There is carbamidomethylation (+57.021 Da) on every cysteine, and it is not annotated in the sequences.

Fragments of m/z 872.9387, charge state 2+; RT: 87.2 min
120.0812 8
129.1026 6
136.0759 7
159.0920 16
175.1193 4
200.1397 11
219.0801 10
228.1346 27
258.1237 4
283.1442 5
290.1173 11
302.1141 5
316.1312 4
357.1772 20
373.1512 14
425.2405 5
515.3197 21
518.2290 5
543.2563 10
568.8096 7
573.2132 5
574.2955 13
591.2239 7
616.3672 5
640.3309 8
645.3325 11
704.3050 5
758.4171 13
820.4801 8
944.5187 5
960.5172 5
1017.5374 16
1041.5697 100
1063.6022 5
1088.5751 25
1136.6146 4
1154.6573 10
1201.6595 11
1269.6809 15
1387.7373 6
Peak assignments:
159.0920: imm W
175.1193: y1
219.0801: b2
258.1237: int AW
290.1173: b3
302.1141: int WD
373.1512: int AWD
573.2132: b5-18
574.2955: y6
591.2239: b5
645.3325: y7
704.3050: b6
758.4171: y8
944.5187: y10
1041.5697: y11
1154.6573: y12
1269.6809: y13
Top candidate: SMAWDLPSVLAGPASSR, 99%
Modified residues: none
Molecular formula: C76H121N21O24S
Calculated monoisotopic mass: 1743.8614 Da
Precursor error: +0.8 ppm
Cleavages seen: 10 of 16
Taxon: Homo sapiens
Further peaks fit a co-eluting peptide: NLEWIAGGTWTPSALK, charge 2, m/z 872.46; its peaks: b2 228.1346, b3 357.1772, y5 515.3197, b4 543.2563, y6 616.3672, y9 960.5172, y10 1017.5374, y11 1088.5751, y12 1201.6595, y13 1387.7373

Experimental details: The analysed material came from Homo sapiens. Protease for the digest: trypsin. Peptide fragmentation: HCD.